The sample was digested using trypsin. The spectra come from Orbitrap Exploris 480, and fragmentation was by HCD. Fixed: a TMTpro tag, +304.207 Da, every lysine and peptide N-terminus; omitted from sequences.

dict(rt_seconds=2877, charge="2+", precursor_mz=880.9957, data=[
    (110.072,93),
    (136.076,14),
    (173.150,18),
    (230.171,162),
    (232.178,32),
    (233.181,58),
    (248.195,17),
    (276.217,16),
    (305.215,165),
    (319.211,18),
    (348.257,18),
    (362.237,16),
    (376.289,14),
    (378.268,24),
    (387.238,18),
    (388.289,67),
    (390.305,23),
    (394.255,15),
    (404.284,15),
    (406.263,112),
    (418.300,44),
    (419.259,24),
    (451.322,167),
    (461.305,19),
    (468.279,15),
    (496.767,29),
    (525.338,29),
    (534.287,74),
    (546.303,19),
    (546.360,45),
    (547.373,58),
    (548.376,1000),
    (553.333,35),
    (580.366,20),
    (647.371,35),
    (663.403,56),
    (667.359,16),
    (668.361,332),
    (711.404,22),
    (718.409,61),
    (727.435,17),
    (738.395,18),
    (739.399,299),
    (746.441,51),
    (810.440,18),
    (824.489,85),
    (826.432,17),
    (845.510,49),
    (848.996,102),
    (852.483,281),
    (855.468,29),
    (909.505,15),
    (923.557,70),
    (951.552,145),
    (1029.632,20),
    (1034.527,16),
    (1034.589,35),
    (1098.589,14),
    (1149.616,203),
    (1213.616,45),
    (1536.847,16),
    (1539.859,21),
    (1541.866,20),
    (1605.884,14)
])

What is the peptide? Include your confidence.
TFDAIVM(ox)DPK
Conf.: 0.99

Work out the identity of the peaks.
y2 at 548.376, b3 at 668.361, b4 at 739.399, b5 at 852.483, b8-CH4SO at 1149.616, y1 at 451.322, cleaved tag at 305.215, b6 at 951.552, b1 at 406.263, prec-CH4SO++ at 848.996, a5 at 824.489, a6 at 923.557, y3 at 663.403, y4-CH4SO at 746.441, y5-CH4SO at 845.510, b8 at 1213.616, b2 at 553.333, b7-CH4SO at 1034.589, a2 at 525.338, a1 at 378.268, a4 at 711.404, y7-CH4SO at 1029.632, y4 at 810.440, y5 at 909.505, b7 at 1098.589

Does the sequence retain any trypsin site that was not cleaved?
No site was missed.

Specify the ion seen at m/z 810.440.
Ion: y4. m/z: 810.440. Corresponds to the last 4 residues (MDPK), charge 1+.

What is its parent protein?
Protein disulfide-isomerase A4 (Pdia4, P08003), residues 527 to 536.

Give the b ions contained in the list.
b1, b2, b3, b4, b5, b6, b7 and b8.